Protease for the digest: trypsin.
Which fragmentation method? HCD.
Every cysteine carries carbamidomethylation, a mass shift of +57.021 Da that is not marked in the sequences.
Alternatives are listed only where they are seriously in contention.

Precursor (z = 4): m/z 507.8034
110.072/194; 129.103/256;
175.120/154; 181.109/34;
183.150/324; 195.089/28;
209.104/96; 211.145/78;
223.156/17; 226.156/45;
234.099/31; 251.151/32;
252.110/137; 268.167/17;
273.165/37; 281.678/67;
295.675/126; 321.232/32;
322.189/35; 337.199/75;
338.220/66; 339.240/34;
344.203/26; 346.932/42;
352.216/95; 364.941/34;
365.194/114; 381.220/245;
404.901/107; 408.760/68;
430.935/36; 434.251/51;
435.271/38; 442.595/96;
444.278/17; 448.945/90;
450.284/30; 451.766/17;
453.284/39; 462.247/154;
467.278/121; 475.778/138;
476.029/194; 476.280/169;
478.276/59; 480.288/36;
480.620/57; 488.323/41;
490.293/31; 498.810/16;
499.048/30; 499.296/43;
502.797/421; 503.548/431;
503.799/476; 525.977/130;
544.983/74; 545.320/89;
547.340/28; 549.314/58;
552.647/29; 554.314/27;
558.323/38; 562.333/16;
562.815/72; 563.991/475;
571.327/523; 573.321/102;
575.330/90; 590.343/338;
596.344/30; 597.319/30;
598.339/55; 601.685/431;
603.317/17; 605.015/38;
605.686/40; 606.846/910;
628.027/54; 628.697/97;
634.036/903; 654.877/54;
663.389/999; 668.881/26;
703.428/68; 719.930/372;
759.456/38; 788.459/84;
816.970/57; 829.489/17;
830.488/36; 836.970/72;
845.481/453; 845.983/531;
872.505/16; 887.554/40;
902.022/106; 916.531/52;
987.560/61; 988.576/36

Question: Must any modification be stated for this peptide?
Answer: No, nothing to report.

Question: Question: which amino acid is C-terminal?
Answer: R, arginine.

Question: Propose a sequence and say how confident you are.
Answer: {"KPIGGHILAHASTTRISLR": 0.99}

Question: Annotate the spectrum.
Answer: 175.120: y1 +R, 488.323: y4 +ISL, 467.278: y8^2+, 502.797: y9^2+ +A, 571.327: y10^2+ +H, 381.220: y10^3+, 606.846: y11^2+ +A, 404.901: y11^3+, 663.389: y12^2+ +L, 442.595: y12^3+, 719.930: y13^2+ +I, 480.288: y13^3+, 788.459: y14^2+ +H, 525.977: y14^3+, 816.970: y15^2+ +G, 544.983: y15^3+, 845.481: y16^2+ +G, 563.991: y16^3+, 902.022: y17^2+ +I, 601.685: y17^3+, 634.036: y18^3+ +P, 475.778: y18^4+, 226.156: b2 +KP, 339.240: b3 +I, 453.284: b5 +GG, 590.343: b6 +H, 295.675: b6^2+, 703.428: b7 +I, 352.216: b7^2+, 408.760: b8^2+ +L, 887.554: b9 +A, 444.278: b9^2+, 829.489: y7-17, 916.531: y8-17, 987.560: y9-17, 562.815: y10-17^2+, 654.877: y12-17^2+, 836.970: y16-17^2+, 321.232: b3-18, 435.271: b5-18, 573.321: b6-17, 503.799: b10-18^2+, 503.548: p-17^4+, 181.109: internal AH-28, 183.150: internal PI-28, 195.089: internal GH, 209.104: internal AH, 211.145: internal PI, 223.156: internal HI-28, 251.151: internal HI, 252.110: internal GGH, 268.167: internal PIG, 322.189: internal LAH, 365.194: internal IGGH, 462.247: internal PIGGH, 575.330: internal PIGGHI, 110.072: immonium H, 476.029: y18^4+ M+1, 476.280: y18^4+ M+2, 480.620: y13^3+ M+1, 545.320: y15^3+ M+1, 845.983: y16^2+ M+1